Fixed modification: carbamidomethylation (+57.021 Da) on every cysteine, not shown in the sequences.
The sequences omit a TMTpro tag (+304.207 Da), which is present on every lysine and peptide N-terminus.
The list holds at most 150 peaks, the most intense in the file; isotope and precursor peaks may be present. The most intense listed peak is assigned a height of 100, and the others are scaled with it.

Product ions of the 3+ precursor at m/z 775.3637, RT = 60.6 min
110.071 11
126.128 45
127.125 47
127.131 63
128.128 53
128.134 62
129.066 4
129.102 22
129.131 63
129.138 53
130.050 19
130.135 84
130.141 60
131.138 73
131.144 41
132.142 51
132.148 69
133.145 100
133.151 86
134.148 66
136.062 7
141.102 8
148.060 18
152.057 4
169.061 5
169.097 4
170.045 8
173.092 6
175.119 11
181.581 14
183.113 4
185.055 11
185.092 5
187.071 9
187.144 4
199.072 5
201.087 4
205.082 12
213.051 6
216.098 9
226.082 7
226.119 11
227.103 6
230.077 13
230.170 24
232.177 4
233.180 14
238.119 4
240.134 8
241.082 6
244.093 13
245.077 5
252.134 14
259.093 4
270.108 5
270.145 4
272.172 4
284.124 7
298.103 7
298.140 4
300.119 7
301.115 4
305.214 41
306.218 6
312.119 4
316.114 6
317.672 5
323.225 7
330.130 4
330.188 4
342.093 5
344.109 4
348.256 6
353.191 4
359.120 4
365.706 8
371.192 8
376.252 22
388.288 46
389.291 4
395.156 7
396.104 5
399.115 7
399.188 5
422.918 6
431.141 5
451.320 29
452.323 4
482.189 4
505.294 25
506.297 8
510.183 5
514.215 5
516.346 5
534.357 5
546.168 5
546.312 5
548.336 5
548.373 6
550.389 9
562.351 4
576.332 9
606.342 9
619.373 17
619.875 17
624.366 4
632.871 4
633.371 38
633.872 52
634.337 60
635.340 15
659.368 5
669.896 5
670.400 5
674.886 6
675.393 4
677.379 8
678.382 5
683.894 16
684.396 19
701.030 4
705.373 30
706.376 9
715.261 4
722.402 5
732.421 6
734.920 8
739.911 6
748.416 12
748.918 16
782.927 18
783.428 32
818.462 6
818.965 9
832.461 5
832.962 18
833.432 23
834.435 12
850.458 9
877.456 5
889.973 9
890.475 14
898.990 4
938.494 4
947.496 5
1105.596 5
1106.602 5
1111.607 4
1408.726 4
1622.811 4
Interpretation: AEEAQKTES[Phospho]VDNEGE (95%)
Monoisotopic mass: 2323.0714 Da
Error: -0.9 ppm
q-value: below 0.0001
Source protein: High mobility group nucleosome-binding domain-containing protein 3 (HMGN3, Q15651)
Measured neutral mass: 2323.069 Da
Residues whose order the peaks leave open: S9-E13
Fragment assignments: tag reporter at 126.128, tag reporter at 127.125, tag reporter at 127.131, tag reporter at 128.128, tag reporter at 128.134, tag reporter at 129.131, tag reporter at 129.138, y1-H2O at 130.050, tag reporter at 130.135, tag reporter at 130.141, tag reporter at 131.138, tag reporter at 131.144, tag reporter at 132.142, tag reporter at 132.148, tag reporter at 133.145, tag reporter at 133.151, tag reporter at 134.148, y1 at 148.060, y2-H2O at 187.071, y2 at 205.082, int. NEG at 301.115, whole tag at 305.214, whole tag isotope at 306.218, int. EEA-H2O at 312.119, y3-H2O at 316.114, int. EEA at 330.130, a1 at 348.256, int. DNE at 359.120, b1 at 376.252, y4-NH3 at 431.141, b2 at 505.294, b2 isotope at 506.297, y5-NH3 at 546.168, a3 at 606.342, b6-H2O++ at 624.366, b6++ at 633.371, b6++ isotope at 633.872, b3 at 634.337, b3 isotope at 635.340, b7-H2O++ at 674.886, b7-H2O++ isotope at 675.393, a4 at 677.379, a4 isotope at 678.382, b7++ at 683.894, b7++ isotope at 684.396, b4 at 705.373, b4 isotope at 706.376, b8++ at 748.416, b8++ isotope at 748.918, b9-H3PO4++ at 782.927, b9-H3PO4++ isotope at 783.428, b10-H3PO4++ at 832.461, b5 at 833.432, b5 isotope at 834.435, b11-H3PO4++ at 889.973, b11-H3PO4++ isotope at 890.475

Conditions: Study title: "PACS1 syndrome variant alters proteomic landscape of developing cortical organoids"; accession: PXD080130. Source species: Homo sapiens. For digestion, trypsin was used. Instrument and fragmentation method: Orbitrap Fusion Lumos, HCD.